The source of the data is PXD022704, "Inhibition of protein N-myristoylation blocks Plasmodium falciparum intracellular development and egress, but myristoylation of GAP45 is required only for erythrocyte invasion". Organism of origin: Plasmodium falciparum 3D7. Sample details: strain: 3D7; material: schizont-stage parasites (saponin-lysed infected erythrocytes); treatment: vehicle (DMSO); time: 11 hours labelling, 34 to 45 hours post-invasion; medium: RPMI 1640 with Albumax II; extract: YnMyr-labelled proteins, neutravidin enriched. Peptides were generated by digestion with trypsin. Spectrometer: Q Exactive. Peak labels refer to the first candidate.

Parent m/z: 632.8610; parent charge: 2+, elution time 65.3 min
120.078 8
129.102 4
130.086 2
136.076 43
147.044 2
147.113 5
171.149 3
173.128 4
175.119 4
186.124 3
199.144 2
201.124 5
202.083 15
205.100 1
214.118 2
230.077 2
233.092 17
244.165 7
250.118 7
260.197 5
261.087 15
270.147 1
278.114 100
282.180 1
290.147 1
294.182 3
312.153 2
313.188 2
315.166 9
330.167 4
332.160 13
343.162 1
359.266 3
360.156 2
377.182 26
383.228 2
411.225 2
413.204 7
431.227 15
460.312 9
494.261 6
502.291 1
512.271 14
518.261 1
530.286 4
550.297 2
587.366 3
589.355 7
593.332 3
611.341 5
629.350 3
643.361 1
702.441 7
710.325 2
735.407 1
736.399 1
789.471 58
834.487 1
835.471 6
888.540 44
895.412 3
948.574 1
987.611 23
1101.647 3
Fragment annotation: 147.113 y(1) +K; 260.197 y(2) +L; 359.266 y(3) +V; 460.312 y(4) +T; 589.355 y(5) +E; 702.441 y(6) +I; 789.471 y(7) +S; 888.540 y(8) +V; 987.611 y(9) +V; 1101.647 y(10) +N; 278.114 b(2) +YN; 377.182 b(3) +V; 129.102 y(1)-H2O; 130.086 y(1)-NH3; 261.087 b(2)-NH3; 360.156 b(3)-NH3; 250.118 a(2); 171.149 internal VV-CO; 173.128 internal SI-CO; 186.124 internal NV-CO; 199.144 internal VV; 201.124 internal SI; 214.118 internal NV; 312.153 internal SIE-H2O; 313.188 internal NVV; 330.167 internal SIE; 136.076 imm. Y
Leading candidate: YNVVSIETVLK (99%)
Formula: C58H97N13O18 | Calculated mass: 1263.7075 Da | Error: -0.0 ppm | Bond coverage: 10 of 10 | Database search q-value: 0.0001 | Protein: Merozoite surface protein P38 (PFS38, Q8I423) | Organism: Plasmodium falciparum